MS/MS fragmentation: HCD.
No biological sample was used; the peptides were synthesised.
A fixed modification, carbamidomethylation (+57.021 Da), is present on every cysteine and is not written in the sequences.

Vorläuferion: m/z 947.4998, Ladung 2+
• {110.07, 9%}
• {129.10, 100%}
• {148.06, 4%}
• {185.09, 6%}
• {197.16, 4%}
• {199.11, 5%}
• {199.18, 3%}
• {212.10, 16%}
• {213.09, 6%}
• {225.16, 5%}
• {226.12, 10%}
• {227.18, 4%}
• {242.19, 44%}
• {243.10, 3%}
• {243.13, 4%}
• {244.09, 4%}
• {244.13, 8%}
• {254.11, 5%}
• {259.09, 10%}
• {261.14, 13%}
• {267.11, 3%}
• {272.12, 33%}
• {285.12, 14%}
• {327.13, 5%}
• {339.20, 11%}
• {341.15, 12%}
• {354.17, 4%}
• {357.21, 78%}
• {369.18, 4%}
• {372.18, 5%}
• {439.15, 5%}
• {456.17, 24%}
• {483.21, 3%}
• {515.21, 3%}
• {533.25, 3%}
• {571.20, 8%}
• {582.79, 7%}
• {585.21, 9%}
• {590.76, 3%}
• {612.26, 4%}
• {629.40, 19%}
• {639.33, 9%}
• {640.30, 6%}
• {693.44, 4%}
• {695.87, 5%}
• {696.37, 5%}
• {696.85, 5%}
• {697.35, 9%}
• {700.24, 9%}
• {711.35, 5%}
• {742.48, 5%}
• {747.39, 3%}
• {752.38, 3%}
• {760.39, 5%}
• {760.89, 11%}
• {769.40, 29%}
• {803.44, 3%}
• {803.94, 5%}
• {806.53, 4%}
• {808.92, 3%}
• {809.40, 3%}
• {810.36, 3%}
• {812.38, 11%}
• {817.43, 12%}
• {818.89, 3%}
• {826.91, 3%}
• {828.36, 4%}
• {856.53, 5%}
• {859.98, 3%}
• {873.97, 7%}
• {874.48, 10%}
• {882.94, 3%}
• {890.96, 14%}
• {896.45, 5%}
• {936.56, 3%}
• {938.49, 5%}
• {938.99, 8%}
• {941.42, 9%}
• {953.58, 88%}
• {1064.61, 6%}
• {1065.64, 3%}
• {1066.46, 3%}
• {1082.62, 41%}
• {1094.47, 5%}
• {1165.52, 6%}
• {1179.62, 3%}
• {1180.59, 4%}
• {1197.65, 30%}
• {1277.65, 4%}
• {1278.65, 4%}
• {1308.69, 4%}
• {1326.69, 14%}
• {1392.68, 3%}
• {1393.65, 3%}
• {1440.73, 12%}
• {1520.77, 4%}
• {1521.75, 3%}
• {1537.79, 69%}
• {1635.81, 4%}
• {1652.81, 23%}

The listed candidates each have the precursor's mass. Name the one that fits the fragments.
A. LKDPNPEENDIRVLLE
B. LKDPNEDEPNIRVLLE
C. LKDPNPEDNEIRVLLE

B - LKDPNEDEPNIRVLLE. Matches among the b and y ions: 18 for A, 25 for B and 18 for C.

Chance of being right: 0.99
Annotation: 148.06 (y1) | 185.09 (internal-DP-CO) | 199.18 (internal-LL-CO) | 212.10 (internal-PN) | 213.09 (internal-DP) | 225.16 (b2-NH3) | 227.18 (internal-LL) | 242.19 (b2) | 243.13 (y2-H2O) | 244.09 (internal-NE) | 244.13 (internal-KD) | 261.14 (y2) | 327.13 (internal-DPN) | 339.20 (b3-H2O) | 341.15 (internal-PNE) | 357.21 (b3) | 456.17 (internal-DPNE) | 585.21 (internal-PNEDE) | 629.40 (y5) | 693.44 (internal-PNIRVL) | 697.35 (b6) | 711.35 (b12++) | 742.48 (y6) | 752.38 (b13-NH3++) | 760.39 (y13-H2O++) | 760.89 (b13++) | 769.40 (y13++) | 808.92 (b14-NH3++) | 812.38 (b7) | 817.43 (b14++) | 826.91 (y14++) | 856.53 (y7) | 873.97 (b15++) | 874.48 (b15++ iso1) | 890.96 (y15++) | 938.49 (prec-H2O++) | 938.99 (prec-NH3++) | 941.42 (b8) | 953.58 (y8) | 1064.61 (y9-H2O) | 1082.62 (y9) | 1197.65 (y10) | 1308.69 (y11-H2O) | 1326.69 (y11) | 1440.73 (y12) | 1520.77 (b13) | 1537.79 (y13) | 1652.81 (y14)